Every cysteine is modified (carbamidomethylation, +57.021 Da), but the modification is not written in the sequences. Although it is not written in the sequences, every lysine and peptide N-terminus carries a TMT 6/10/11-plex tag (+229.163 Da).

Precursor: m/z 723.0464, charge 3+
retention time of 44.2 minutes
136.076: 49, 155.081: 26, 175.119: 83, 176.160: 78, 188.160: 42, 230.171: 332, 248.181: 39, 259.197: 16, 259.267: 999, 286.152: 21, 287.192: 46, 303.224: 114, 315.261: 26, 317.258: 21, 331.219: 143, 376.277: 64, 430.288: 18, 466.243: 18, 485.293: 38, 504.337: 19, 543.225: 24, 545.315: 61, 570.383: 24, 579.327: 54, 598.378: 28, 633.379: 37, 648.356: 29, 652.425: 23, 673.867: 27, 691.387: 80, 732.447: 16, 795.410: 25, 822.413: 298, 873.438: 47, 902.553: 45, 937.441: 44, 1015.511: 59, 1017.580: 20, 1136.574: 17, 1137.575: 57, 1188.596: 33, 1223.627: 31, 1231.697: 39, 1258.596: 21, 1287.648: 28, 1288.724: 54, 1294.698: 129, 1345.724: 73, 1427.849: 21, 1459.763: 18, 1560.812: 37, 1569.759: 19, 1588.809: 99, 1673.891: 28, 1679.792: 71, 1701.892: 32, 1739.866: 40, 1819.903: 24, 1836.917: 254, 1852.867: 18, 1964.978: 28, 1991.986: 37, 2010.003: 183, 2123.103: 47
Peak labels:
230.171: tag ion
822.413: y7
1836.917: y14
331.219: b1
1294.698: y9
303.224: a1
1588.809: b11
175.119: y1
1345.724: b8
579.327: y4
136.076: imm. Y
873.438: b6
937.441: y8
1739.866: y13
485.293: b3
1560.812: a11
1701.892: b12
1673.891: a12
598.378: b4
570.383: a4
1819.903: y14-NH3
543.225: internal-PGICD
286.152: y2-NH3
1569.759: y11
466.243: y3
1459.763: b10
Putative peptide: TPGICDKDGGELYQR [secure, 99%]
Chemical formula: C87[13C]8H153N23[15N]2O30S
Theoretical neutral mass: 2166.1145 Da
Mass error: +1.3 ppm
Explained intensity: 45%
Backbone bonds with an ion: 11 of 14
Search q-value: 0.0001
Source protein: Adenylate kinase (adk, P16304)

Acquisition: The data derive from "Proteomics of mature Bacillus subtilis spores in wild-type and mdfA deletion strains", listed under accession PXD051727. The sample was obtained from Bacillus subtilis PY79. The peptides come from proteins digested with trypsin. The measurements were made on Orbitrap Fusion.